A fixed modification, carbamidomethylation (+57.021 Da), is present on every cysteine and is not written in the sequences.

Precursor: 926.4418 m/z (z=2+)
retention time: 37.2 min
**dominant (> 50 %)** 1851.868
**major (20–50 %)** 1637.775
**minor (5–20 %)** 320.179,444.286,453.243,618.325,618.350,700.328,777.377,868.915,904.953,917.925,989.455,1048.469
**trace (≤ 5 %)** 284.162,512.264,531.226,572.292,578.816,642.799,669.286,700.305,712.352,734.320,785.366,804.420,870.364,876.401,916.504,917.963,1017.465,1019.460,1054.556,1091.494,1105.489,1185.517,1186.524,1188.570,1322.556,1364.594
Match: DVPAANVHWDEAASDVR
Estimated confidence: strong
Mods: none; Monoisotopic mass: 1850.8547 Da; Explained intensity: 30%; Bond coverage: 7 of 16; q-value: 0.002; Protein match: Dihydrolipoamide acetyltransferase component of pyruvate dehydrogenase complex (DLA3p, A8HYH4); Species: Chlamydomonas reinhardtii; Precursor neutral mass: 1850.869 Da; Residues whose order the peaks leave open: P3-N6, W9-D10, A12-R17
Explained peaks: 618.325 y6, 1048.469 y9, 1185.517 y10, 642.799 y11^2, 1637.775 y15, 868.915 y16^2, 1105.489 b10, 284.162 a3, 917.925 precursor-NH3^2, 453.243 int(PAANV), 1186.524 y10+i

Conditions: Sample origin: Chlamydomonas reinhardtii. Recorded for this sample: material: purified mitochondria; extract: immunoprecipitation eluate. Protein digestion was performed with trypsin. The instrument was Q Exactive.